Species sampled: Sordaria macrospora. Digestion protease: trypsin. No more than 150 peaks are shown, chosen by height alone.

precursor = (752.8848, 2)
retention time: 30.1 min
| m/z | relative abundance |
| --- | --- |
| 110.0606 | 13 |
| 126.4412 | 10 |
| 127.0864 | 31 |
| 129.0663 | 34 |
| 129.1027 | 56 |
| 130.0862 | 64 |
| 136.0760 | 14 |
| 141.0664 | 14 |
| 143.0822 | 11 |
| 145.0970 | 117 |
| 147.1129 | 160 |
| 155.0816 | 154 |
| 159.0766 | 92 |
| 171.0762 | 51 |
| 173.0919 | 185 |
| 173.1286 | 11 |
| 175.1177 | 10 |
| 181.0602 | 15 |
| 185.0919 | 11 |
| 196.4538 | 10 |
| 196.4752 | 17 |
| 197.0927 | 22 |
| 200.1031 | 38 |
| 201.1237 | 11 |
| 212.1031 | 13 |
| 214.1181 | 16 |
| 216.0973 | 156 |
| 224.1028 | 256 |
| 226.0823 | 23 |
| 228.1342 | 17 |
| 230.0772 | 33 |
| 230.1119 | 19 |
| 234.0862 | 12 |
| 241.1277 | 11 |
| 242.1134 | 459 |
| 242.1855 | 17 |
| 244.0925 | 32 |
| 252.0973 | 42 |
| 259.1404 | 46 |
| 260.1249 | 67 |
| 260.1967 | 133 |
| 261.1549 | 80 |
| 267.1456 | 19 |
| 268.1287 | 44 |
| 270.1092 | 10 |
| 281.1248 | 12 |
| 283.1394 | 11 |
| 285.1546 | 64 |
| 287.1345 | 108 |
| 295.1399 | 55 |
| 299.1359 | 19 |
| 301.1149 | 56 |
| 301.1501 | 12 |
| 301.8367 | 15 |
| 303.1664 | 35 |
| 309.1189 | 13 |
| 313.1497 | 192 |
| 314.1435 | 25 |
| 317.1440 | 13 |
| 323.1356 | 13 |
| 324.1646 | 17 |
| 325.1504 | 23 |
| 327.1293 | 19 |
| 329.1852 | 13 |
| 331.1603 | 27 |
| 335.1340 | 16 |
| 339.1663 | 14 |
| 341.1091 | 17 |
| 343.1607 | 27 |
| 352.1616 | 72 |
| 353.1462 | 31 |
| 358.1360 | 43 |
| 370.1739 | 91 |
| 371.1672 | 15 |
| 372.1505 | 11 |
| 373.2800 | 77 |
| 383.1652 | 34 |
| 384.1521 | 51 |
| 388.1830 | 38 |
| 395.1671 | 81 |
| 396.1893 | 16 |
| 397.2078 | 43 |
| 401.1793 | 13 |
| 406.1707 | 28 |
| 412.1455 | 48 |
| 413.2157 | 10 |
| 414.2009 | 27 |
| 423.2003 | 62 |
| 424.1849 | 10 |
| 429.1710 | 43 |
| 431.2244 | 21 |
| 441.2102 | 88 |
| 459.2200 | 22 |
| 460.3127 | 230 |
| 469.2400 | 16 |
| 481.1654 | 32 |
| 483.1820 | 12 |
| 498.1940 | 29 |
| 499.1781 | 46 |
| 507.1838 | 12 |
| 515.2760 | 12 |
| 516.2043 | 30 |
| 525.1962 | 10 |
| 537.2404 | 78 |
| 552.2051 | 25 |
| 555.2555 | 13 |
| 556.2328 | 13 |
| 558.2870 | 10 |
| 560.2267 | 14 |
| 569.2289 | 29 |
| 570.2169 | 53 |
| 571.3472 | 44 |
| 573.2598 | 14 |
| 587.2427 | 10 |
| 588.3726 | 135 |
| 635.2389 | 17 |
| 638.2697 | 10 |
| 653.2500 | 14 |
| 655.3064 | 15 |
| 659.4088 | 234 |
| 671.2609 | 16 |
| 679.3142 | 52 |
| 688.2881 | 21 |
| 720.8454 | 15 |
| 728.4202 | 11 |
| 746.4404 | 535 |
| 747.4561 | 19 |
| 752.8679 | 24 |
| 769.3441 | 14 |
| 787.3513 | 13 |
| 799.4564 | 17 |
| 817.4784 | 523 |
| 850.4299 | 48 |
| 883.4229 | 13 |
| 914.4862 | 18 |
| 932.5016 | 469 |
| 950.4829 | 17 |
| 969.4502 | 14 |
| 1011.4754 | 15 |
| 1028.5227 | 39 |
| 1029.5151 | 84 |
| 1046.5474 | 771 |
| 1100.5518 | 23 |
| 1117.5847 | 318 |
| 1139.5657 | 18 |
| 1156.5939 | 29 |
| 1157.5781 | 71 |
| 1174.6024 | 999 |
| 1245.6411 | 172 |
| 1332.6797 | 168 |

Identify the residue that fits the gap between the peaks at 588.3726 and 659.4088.
For a gap of 71.0362, the match is alanine (A), with residue mass 71.0371.

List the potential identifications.
ATSAGANN[+0.9840]ASAQSLLK (prob. 0.99)

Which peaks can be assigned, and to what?
y12 1174.6024, y10 1046.5474, y7 746.4404, y8 817.4784, y9 932.5016, b3-18 242.1134, y11 1117.5847, y6 659.4088, y4 460.3127, b4-18 313.1497, b2 173.0919, y13 1245.6411, y14 1332.6797, y1 147.1129, internal QS 216.0973, b2-18 155.0816, y5 588.3726, y2 260.1967, a2 145.0970, internal SAQ 287.1345, internal SA 159.0766, b5-18 370.1739, b6-18 441.2102, y10-17 1029.5151, y3 373.2800, y12-17 1157.5781, b3 260.1249, y1-17 130.0862, internal ANN[+0.9840] 301.1149, y1-18 129.1027, y5-17 571.3472, internal GANN[+0.9840] 358.1360, b5 388.1830, internal AQ 200.1031, a4 303.1664, internal AG 129.0663, internal NN[+0.9840] 230.0772, y12-18 1156.5939, b4 331.1603, internal AGAN 314.1435, y11-17 1100.5518, b6 459.2200, b8 688.2881, a6 431.2244, internal ASA 230.1119, y9-18 914.4862, y2-18 242.1855, b8-17 671.2609, internal SA-18 141.0664, b7 573.2598, internal TSAG 317.1440, b7-17 556.2328, b7-18 555.2555, internal ASA-18 212.1031, internal SL 201.1237, internal SL-28 173.1286, internal ANN[+0.9840]A 372.1505

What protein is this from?
Proteasome subunit alpha type (SMACR_06967, A0A8S8ZLQ7), residues 161 to 176.

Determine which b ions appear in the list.
b2, b3, b4, b5, b6, b7 and b8.

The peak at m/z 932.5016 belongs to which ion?
The ion y9 accounts for m/z 932.5016: the last 9 residues (NASAQSLLK), charge 1+.